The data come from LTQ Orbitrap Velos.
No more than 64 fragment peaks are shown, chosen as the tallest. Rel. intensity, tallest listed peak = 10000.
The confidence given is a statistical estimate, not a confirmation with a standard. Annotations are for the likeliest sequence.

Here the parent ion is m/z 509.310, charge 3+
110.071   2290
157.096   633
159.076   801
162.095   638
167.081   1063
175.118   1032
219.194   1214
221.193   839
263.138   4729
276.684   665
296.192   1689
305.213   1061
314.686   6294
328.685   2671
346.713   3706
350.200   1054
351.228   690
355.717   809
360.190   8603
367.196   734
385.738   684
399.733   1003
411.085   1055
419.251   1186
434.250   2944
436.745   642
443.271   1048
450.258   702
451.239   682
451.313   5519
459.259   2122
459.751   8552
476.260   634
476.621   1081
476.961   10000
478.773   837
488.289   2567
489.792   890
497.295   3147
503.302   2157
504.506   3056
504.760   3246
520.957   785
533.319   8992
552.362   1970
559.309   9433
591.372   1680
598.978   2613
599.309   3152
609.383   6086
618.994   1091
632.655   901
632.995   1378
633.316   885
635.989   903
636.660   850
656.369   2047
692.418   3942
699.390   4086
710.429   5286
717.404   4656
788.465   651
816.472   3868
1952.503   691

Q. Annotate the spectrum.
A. 451.313 is y1 +K(itraq8), 552.362 is y2 +T, 276.684 is y2^2+, 609.383 is y3 +G, 710.429 is y4 +T, 355.717 is y4^2+, 497.295 is y7^2+ +PSV, 434.250 is b1 +(itraq8)-E, 533.319 is b2 +V, 717.404 is b4 +PS, 816.472 is b5 +V, 591.372 is y3-H2O, 296.192 is y3-H2O^2+, 692.418 is y4-H2O, 346.713 is y4-H2O^2+, 488.289 is y7-H2O^2+, 699.390 is b4-H2O, 788.465 is a5, 503.302 is precursor-H2O^3+, 305.213 is cleaved tag

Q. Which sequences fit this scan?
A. {"(itraq8)-EVPSVTGTK(itraq8)": "probable"}